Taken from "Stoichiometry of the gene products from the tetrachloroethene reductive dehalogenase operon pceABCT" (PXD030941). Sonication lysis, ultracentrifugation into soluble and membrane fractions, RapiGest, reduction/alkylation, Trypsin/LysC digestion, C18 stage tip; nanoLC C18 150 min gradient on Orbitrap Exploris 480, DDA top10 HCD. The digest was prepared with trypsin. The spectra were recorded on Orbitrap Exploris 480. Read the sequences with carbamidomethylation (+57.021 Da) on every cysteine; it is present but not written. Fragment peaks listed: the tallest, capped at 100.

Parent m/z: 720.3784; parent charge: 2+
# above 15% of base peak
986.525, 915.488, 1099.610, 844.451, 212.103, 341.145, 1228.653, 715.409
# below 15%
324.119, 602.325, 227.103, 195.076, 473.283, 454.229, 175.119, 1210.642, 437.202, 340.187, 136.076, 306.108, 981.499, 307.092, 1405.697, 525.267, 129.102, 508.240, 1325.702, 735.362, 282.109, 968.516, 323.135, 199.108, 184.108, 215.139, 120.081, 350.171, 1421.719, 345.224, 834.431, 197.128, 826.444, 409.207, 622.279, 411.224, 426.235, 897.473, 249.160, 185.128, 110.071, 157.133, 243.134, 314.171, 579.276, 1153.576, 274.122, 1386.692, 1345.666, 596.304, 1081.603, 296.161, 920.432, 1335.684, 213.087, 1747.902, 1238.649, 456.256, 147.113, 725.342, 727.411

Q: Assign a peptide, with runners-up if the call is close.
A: NPEIAAEIEQGIR
ID confidence: 99%

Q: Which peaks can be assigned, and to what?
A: 986.53 [y9] | 915.49 [y8] | 1099.61 [y10] | 844.45 [y7] | 212.10 [b2] | 341.15 [b3] | 1228.65 [y11] | 715.41 [y6] | 324.12 [b3-NH3] | 602.33 [y5] | 227.10 [internal PE] | 195.08 [b2-NH3] | 473.28 [y4] | 454.23 [b4] | 175.12 [y1] | 1210.64 [y11-H2O] | 437.20 [b4-NH3] | 340.19 [internal PEI] | 525.27 [b5] | 508.24 [b5-NH3] | 1325.70 [y12] | 968.52 [y9-H2O] | 323.14 [b3-H2O] | 199.11 [internal PE-CO] | 184.11 [a2] | 215.14 [internal EI-CO] | 345.22 [y3] | 826.44 [y7-H2O] | 411.22 [internal PEIA] | 426.24 [a4] | 897.47 [y8-H2O] | 185.13 [internal IA] | 157.13 [internal IA-CO] | 243.13 [internal EI] | 314.17 [internal EIA] | 579.28 [b6-NH3] | 596.30 [b6] | 1081.60 [y10-H2O] | 296.16 [internal EIA-H2O] | 456.26 [y4-NH3] | 725.34 [b7]

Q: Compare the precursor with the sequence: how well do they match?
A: Since the calculated m/z is 720.3781, the error works out to +0.4 ppm.